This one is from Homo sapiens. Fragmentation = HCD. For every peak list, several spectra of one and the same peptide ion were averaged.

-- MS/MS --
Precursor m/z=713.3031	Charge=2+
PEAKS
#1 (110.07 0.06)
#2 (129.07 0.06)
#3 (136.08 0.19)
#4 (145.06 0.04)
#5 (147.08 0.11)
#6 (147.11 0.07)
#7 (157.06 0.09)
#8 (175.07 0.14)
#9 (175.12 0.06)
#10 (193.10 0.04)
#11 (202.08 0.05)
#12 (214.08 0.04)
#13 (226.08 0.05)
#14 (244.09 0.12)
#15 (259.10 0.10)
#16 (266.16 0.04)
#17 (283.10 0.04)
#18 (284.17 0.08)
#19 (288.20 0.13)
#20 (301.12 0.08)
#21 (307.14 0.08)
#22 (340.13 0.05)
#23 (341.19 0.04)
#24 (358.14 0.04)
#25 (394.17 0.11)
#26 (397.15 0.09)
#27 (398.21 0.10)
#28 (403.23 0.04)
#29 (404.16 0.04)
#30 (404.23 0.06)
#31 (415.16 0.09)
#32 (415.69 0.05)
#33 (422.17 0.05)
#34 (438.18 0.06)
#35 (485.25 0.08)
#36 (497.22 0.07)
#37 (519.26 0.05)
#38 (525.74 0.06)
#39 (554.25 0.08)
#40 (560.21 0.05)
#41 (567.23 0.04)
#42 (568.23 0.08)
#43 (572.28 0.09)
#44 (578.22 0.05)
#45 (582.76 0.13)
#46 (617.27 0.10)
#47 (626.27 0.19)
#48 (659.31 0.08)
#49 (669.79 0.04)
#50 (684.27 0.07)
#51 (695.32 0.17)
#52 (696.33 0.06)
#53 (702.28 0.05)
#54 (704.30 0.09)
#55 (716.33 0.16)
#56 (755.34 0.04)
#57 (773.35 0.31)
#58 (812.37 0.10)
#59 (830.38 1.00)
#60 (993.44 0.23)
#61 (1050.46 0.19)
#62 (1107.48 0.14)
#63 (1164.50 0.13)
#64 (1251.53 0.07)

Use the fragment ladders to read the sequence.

A precursor at m/z 713.3031 with charge 2+ means a neutral mass of 1424.592 Da.

y ions, from the C-terminus, starting at water plus a proton (19.018):
y1 147.11: +128.09 = K
y2 284.17: +137.06 = H
y3 341.19: +57.02 = G
y4 398.21: +57.02 = G
y5 485.25: +87.04 = S
y6 572.28: +87.03 = S
y7 659.31: +87.03 = S
y8 716.33: +57.02 = G
y9 773.35: +57.02 = G
y10 830.38: +57.03 = G
y11 993.44: +163.06 = Y
y12 1050.46: +57.02 = G
y13 1107.48: +57.02 = G
y14 1164.50: +57.02 = G
y15 1251.53: +87.03 = S
From the final y ion to the whole peptide (MH+): 174.07 = perhaps S + S

Sequence with mass gaps: [174.07]SGGGYGGGSSSGGHK.

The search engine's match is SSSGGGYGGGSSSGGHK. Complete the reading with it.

SS accounts for the 174.07 gap (calc. 174.064).
The whole peptide comes to 1424.592 Da, against 1424.592 measured.

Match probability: 99%
What each peak is: 110.07: imm H | 136.08: imm Y | 145.06: internal-SG | 147.08: a2 | 147.11: y1 | 157.06: b2-H2O | 175.07: b2 | 202.08: internal-SGG | 244.09: b3-H2O | 259.10: internal-SGGG | 266.16: y2-H2O | 284.17: y2 | 301.12: b4-H2O | 341.19: y3 | 358.14: b5-H2O | 398.21: y4 | 415.16: b6-H2O | 415.69: y10^2 | 485.25: y5 | 497.22: y11^2 | 525.74: y12^2 | 554.25: y13^2 | 572.28: y6 | 578.22: b7-H2O | 582.76: y14^2 | 617.27: y15-H2O^2 | 626.27: y15^2 | 659.31: y7 | 669.79: y16^2 | 704.30: parent-H2O^2 | 716.33: y8 | 755.34: y9-H2O | 773.35: y9 | 812.37: y10-H2O | 830.38: y10 | 993.44: y11 | 1050.46: y12 | 1107.48: y13 | 1164.50: y14 | 1251.53: y15